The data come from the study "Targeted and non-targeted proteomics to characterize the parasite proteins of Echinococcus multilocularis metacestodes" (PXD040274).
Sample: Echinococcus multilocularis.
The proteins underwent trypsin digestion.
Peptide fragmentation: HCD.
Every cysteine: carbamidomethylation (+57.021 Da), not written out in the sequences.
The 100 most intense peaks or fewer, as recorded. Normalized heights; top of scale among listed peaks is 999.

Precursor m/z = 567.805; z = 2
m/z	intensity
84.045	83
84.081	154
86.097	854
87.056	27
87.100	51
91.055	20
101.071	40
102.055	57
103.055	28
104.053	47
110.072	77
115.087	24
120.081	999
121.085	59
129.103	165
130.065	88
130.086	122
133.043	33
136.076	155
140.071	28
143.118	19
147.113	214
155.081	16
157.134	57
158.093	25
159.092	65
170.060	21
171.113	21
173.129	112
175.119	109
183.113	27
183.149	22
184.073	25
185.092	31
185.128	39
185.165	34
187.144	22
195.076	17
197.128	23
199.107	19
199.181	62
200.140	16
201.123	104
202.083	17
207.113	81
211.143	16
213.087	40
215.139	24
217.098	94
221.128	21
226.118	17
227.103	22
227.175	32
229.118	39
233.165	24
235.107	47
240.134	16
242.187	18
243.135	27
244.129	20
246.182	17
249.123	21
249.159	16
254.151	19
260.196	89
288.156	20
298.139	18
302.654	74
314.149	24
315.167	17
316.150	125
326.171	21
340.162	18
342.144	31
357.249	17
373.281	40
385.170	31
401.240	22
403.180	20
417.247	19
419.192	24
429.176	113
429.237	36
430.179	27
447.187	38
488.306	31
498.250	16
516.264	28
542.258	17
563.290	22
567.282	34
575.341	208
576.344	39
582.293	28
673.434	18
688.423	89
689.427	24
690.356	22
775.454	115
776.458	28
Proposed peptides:
1) (pyro)-QTFSLSDLIK | very high
PTMs: cyclisation to pyroglutamate on the N-terminus; Formula: C52H83N11O17; Calculated mass: 1133.5968 Da; Intensity explained: 72%; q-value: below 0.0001; Neutral mass: 1133.595 Da; Residues whose order the peaks leave open: Q1-T2
Fragment annotation: 84.045 (a1+), 84.081 (immonium K-NH3), 86.097 (immonium L/I), 87.100 (immonium L/I isotope), 101.071 (immonium Q), 120.081 (immonium F), 121.085 (immonium F isotope), 129.103 (y1-H2O+), 130.086 (y1-NH3+), 147.113 (y1+), 173.129 (int(SL-CO)), 183.113 (int(SL-H2O)), 185.092 (a2+), 195.076 (b2-H2O+), 199.181 (int(LI-CO)), 201.123 (int(SL)), 207.113 (int(FS-CO)), 213.087 (b2+), 217.098 (int(FS-H2O)), 221.128 (int(TF-CO)), 227.175 (int(LI)), 229.118 (int(DL)), 235.107 (int(FS)), 242.187 (y2-H2O+), 249.123 (int(TF)), 260.196 (y2+), 288.156 (int(SLS)), 298.139 (int(LSD-H2O)), 316.150 (int(LSD)), 342.144 (b3-H2O+), 373.281 (y3+), 403.180 (int(SLSD)), 419.192 (a4+), 429.176 (b4-H2O+), 429.237 (int(LSDL)), 430.179 (b4-H2O+ isotope), 447.187 (b4+), 488.306 (y4+), 542.258 (b5-H2O+), 575.341 (y5+), 576.344 (y5+ isotope), 688.423 (y6+), 689.427 (y6+ isotope), 775.454 (y7+), 776.458 (y7+ isotope)